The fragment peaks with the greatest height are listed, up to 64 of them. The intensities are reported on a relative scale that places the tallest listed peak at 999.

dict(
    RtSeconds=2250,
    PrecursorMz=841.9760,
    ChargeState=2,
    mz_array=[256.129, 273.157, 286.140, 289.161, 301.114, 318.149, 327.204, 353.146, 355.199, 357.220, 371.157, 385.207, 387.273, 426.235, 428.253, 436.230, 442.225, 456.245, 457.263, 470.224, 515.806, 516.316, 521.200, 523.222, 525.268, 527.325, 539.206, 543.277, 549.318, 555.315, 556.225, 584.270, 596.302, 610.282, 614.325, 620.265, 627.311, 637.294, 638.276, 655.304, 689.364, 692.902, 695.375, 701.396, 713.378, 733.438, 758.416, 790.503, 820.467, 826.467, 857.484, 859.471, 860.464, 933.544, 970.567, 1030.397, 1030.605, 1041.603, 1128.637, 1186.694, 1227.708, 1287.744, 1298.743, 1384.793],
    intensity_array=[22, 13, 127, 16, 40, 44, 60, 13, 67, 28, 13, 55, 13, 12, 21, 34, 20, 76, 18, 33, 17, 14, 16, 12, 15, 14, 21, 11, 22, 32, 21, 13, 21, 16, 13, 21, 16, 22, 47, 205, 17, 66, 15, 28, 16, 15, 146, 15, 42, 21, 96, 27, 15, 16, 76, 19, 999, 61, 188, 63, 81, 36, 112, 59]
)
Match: DLGVAVSALVGNAELVR
Confidence: 99%
Error: +0.7 ppm
Backbone bonds with an ion: 11 of 16
Source protein: S1 RNA binding domain protein (MXAN_1391, Q1DCH5)
Observed mass: 1681.937 Da
Order taken from the database: D1-G3, N12-A13, L15-R17
Peak identities: b3 286.140, int GVAV 327.204, b4 385.207, y3 387.273, a5 428.253, b5 456.245, y4 516.316, b6 555.315, b8-H2O 695.375, y6 701.396, b8 713.378, y7 758.416, b9 826.467, y8 857.484, y9 970.567, y10 1041.603, y11 1128.637, y12 1227.708, y13 1298.743
Further peaks fit a co-eluting peptide: ANDPTGVPISALIFGGR (2+), giving y3 289.161, b3 301.114, y4 436.230, y5 549.318, b7 655.304, y7 733.438, y8 820.467, y10 1030.605, y12 1186.694, y13 1287.744, y14 1384.793

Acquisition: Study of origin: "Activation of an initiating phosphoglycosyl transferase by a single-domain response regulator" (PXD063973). The biological material was derived from Myxococcus xanthus DK 1622. Sample conditions: strain: DK1622 background; material: cells. Protease used: trypsin. Setup: Orbitrap Exploris 480, HCD.